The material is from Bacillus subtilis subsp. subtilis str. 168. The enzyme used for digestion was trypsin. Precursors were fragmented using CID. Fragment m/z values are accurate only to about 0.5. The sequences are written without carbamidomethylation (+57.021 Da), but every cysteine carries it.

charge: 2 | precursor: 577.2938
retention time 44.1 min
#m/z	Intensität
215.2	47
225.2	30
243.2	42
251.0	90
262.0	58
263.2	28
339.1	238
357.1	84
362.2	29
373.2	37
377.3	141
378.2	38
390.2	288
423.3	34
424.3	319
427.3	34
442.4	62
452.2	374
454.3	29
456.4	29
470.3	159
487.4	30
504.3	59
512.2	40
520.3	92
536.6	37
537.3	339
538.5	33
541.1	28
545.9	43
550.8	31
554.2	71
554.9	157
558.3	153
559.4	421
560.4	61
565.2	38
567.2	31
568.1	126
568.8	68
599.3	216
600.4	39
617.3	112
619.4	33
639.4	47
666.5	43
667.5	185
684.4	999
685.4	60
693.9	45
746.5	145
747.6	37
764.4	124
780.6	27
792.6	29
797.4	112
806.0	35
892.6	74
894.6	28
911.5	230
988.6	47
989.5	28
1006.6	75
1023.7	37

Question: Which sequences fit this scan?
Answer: EINIFFKNE, probability 0.99

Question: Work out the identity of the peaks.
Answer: 215.2: a2+, 225.2: b2-H2O+, 243.2: b2+, 262.0: y2+, 339.1: b3-H2O+, 357.1: b3+, 373.2: y3-NH3+, 390.2: y3+, 452.2: b4-H2O+, 470.3: b4+, 520.3: y4-NH3+, 537.3: y4+, 538.5: y4+ iso1, 568.1: p-H2O++, 599.3: b5-H2O+, 617.3: b5+, 684.4: y5+, 685.4: y5+ iso1, 746.5: b6-H2O+, 747.6: b6-H2O+ iso1, 764.4: b6+, 797.4: y6+, 892.6: b7+, 911.5: y7+, 988.6: b8-H2O+

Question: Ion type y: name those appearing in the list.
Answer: y2, y3, y4, y5, y6 and y7.

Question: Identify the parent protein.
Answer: Nucleoside diphosphate kinase (ndk, P31103), residues 127 to 135.

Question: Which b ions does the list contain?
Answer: b2, b3, b4, b5, b6 and b7.